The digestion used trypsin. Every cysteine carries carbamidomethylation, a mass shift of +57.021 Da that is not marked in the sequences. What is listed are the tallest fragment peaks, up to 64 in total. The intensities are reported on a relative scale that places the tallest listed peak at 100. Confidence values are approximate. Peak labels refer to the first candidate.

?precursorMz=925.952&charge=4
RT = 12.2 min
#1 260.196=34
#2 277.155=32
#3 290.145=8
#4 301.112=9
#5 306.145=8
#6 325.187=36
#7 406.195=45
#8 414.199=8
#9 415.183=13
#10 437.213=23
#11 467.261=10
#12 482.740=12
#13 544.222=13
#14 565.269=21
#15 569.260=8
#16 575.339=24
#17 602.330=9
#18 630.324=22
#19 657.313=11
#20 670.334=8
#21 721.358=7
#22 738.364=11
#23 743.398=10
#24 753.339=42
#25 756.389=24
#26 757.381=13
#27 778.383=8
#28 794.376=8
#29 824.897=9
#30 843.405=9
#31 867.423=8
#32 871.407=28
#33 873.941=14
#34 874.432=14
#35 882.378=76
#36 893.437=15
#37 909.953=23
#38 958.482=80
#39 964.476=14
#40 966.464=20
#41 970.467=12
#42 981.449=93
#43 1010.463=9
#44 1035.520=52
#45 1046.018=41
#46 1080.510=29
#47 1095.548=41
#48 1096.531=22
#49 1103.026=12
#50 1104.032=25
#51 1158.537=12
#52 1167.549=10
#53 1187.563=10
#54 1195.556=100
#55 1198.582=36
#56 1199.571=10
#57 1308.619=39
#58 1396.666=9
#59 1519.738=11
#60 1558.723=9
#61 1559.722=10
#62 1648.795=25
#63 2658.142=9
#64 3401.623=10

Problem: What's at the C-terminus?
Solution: It is lysine (K).

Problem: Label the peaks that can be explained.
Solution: [(1195.556, "y22^2"), (958.482, "y9"), (1035.520, "b9"), (406.195, "b3"), (1095.548, "y10"), (1198.582, "b10"), (325.187, "internal PQV"), (260.196, "y2"), (277.155, "b2"), (575.339, "y5"), (630.324, "internal PQVAAY"), (966.464, "y17^2"), (893.437, "b7"), (873.941, "y15^2"), (964.476, "b8"), (1158.537, "y21-NH3^2"), (1103.026, "y20^2"), (467.261, "internal PQVAA"), (843.405, "y8-H2O"), (301.112, "internal GQD"), (794.376, "b6"), (414.199, "internal LGQD"), (569.260, "b4"), (306.145, "internal AAY"), (778.383, "y21^3")]

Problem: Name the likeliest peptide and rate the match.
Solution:
1) YLEYPQVAAYLGQDGTNAVEFYLHPNGDISDLK: almost certain

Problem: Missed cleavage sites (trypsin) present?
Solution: The peptide contains none.

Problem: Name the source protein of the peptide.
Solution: Energy transducer TonB (HG562_03990, A0AAE7P672, Helicobacter pylori), residues 238 to 270; number of other genes with the same peptide: 1.

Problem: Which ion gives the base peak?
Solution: m/z 1195.556 represents y22^2, namely the last 22 residues (GQDGTNAVEFYLHPNGDISDLK), charge 2+.